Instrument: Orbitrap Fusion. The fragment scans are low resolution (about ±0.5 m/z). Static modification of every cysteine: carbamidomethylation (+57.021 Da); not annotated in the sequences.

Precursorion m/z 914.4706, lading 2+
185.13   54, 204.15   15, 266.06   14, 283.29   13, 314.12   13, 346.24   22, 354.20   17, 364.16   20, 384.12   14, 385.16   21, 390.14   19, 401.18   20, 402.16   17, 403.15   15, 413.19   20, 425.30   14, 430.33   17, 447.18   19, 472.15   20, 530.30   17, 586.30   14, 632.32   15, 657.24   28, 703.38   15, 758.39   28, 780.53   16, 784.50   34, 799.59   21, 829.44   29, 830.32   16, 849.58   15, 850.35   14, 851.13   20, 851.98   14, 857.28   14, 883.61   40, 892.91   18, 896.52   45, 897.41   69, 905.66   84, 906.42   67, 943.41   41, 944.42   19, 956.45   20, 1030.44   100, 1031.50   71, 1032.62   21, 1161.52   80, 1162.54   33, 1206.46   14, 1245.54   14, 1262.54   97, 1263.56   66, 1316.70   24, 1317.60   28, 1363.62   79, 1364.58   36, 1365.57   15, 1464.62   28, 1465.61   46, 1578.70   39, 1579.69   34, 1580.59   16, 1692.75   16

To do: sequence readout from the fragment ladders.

The precursor at m/z 914.4706 with charge 2+ has a neutral mass of 1826.927 Da.

Stepping through the y ions from the C-terminus, beginning from water plus a proton (19.018):
y? 185.13: +166.11 = a gap that this step does not resolve
y? 385.16: +200.03 = a gap (could be A + E, or L/I + S, or T + V, in either order)
y? 472.15: +86.99 = S
y? 586.30: +114.15 = N
y? 657.24: +70.94 = A
y? 758.39: +101.15 = T
y? 829.44: +71.05 = A
y? 943.41: +113.97 = N
y? 1030.44: +87.03 = S
y? 1161.52: +131.08 = M
y? 1262.54: +101.02 = T
y? 1363.62: +101.08 = T
y? 1464.62: +101.00 = T
y? 1578.70: +114.08 = N
Delta mass, final y ion to intact peptide (MH+): 249.23 = a gap that this step does not resolve

So far the sequence reads [gap 249.23]NTTTMSNATANS[gap 200.03][gap 166.11], with masses in place of the unread parts.

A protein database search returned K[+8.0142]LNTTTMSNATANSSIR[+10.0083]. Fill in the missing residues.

- K[+8.0142]L: calculated 249.193, observed 249.23
- SI: calculated 200.116, observed 200.03
- R[+10.0083]: calculated 166.109, observed 166.11
Peptide mass: 1826.928 Da (calculated).

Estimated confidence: 99%
Assignments: 185.13 y1, 346.24 b3-H2O, 364.16 b3, 385.16 y3, 447.18 b4-H2O, 472.15 y4, 586.30 y5, 657.24 y6, 758.39 y7, 829.44 y8, 830.32 y8 13C, 905.66 precursor-H2O^2, 943.41 y9, 944.42 y9 13C, 1030.44 y10, 1031.50 y10 13C, 1161.52 y11, 1162.54 y11 13C, 1245.54 y12-NH3, 1262.54 y12, 1263.56 y12 13C, 1363.62 y13, 1364.58 y13 13C, 1464.62 y14, 1578.70 y15, 1579.69 y15 13C